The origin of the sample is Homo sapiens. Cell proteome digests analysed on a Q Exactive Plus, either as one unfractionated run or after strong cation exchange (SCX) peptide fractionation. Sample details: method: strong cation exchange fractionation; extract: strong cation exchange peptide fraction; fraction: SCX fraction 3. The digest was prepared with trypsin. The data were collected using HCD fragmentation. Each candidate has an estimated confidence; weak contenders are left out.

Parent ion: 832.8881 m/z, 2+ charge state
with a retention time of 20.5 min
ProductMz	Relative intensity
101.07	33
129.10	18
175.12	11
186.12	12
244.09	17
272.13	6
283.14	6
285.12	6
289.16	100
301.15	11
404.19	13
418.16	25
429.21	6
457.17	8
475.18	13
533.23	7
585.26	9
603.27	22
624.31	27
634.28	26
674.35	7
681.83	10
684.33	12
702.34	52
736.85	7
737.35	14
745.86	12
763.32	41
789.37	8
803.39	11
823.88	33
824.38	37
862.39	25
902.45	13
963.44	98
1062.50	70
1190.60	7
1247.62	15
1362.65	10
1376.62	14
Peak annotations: 175.12 (y1), 289.16 (y2), 404.19 (y3), 533.23 (y4), 634.28 (y5), 763.32 (y6), 862.39 (y7), 963.44 (y8), 1062.50 (y9), 1190.60 (y10), 1247.62 (y11), 624.31 (y11 2+), 1362.65 (y12), 681.83 (y12 2+), 745.86 (y13 2+), 789.37 (y14 2+), 418.16 (b4), 475.18 (b5), 603.27 (b6), 702.34 (b7), 803.39 (b8), 902.45 (b9), 1376.62 (b13), 272.13 (y2-NH3), 736.85 (y13-H2O 2+), 737.35 (y13-NH3 2+), 285.12 (b3-H2O), 457.17 (b5-H2O), 585.26 (b6-H2O), 684.33 (b7-H2O), 674.35 (a7), 823.88 (parent-H2O 2+), 824.38 (parent-NH3 2+), 186.12 (internal GK), 244.09 (internal QD), 301.15 (internal DGK), 429.21 (internal QDGK), 101.07 (immonium Q)
Best hit: SSQDGKVTVETEDNR [very strong, 99%]
Precursor error: -2.0 ppm | Protein match: Myosin-3 (MYH3, P11055) | Position in protein: 54-68 | Species: Homo sapiens | Stretches of unproven order: none